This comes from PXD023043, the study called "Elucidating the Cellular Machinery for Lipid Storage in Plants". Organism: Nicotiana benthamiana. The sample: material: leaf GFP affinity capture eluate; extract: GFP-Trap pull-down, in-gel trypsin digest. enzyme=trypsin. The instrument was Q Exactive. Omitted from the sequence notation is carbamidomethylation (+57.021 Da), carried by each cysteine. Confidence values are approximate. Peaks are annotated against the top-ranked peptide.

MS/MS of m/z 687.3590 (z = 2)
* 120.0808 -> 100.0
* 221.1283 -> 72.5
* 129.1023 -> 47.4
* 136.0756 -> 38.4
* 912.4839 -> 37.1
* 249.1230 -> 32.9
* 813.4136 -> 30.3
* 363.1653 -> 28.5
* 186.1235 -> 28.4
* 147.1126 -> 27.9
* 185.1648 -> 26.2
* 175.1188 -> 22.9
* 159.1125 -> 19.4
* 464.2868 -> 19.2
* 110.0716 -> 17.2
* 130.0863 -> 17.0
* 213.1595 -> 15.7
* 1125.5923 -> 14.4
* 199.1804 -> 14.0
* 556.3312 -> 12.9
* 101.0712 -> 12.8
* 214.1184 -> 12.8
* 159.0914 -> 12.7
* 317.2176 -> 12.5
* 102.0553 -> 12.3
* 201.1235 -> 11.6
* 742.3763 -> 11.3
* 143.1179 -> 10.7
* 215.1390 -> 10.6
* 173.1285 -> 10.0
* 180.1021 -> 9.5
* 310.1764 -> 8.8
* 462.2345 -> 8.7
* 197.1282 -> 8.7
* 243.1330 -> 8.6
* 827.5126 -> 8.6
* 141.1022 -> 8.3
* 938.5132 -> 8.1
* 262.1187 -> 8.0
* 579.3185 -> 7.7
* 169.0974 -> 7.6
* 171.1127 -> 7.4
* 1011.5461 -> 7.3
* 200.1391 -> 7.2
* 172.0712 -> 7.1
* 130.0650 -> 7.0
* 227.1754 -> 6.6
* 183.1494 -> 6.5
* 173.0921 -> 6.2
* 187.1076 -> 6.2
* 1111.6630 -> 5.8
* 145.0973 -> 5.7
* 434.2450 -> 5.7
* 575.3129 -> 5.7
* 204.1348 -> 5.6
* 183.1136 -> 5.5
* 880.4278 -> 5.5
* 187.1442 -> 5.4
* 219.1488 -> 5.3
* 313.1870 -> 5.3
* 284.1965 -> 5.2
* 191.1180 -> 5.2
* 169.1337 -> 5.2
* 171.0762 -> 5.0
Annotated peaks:
120.0808  immonium F
129.1023  y1-H2O+
130.0863  y1-NH3+
136.0756  immonium Y
143.1179  int(VA-CO)
147.1126  y1+
171.1127  int(VA)
186.1235  int(NV-CO)
214.1184  int(NV)
221.1283  a2+
249.1230  b2+
262.1187  int(FN)
313.1870  int(NVV)
317.2176  y3+
363.1653  b3+
462.2345  b4+
464.2868  y4+
579.3185  y5+
742.3763  y6+
813.4136  y7+
912.4839  y8+
1011.5461  y9+
1125.5923  y10+
Best match: TFNVVAYDFGIK [98%]
Error: +0.5 ppm; Matched intensity: 60%; Backbone bonds with an ion: 9 of 11; Neutral mass: 1372.703 Da; Residues the ladder does not order: T1-F2, G10-I11